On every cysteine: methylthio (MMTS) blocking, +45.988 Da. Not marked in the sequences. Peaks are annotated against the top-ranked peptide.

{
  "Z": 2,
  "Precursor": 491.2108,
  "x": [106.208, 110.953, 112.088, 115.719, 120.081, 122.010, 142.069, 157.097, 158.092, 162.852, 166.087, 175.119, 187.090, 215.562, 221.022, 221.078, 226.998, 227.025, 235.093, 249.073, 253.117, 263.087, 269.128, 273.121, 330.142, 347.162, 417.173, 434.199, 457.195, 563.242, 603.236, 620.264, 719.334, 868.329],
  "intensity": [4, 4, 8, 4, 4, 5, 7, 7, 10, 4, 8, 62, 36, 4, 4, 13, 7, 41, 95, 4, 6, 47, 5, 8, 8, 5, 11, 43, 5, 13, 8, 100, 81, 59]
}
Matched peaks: y1 +R at 175.12; y4 +SGD at 434.20; y5 +E at 563.24; y6 +G at 620.26; y7 +V at 719.33; y8 +C at 868.33; b2 +IC at 263.09; y1-17 at 158.09; y2-17 at 273.12; y3-17 at 330.14; y4-17 at 417.17; y6-17 at 603.24; a2 at 235.09; VG internal at 157.10; CV-28 internal at 221.08; CV internal at 249.07; Imm-R-17 at 112.09
Proposed sequence: ICVGESGDR
Reliability: almost certain
Calculated mass: 980.4056 Da | Matched intensity: 79% | Organism: Homo sapiens | Neutral mass: 980.407 Da | Peptide ends: one end was not made by the enzyme

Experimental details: The sample was taken from Homo sapiens. The study introduces a peroxisome-targeted 3XHA epitope tag (PEROXO-Tag) and an anti-HA immunoprecipitation workflow for rapid isolation of peroxisomes from HEK293T cells, characterised by proteomics. The sample: strain: HEK293T; material: whole-cell lysate; extract: none (whole-cell digest); pool: Control-PEROXO and HA-PEROXO cells combined, high pH fractionated. Proteins were digested with trypsin. The experiment used Q Exactive HF-X as its mass spectrometer.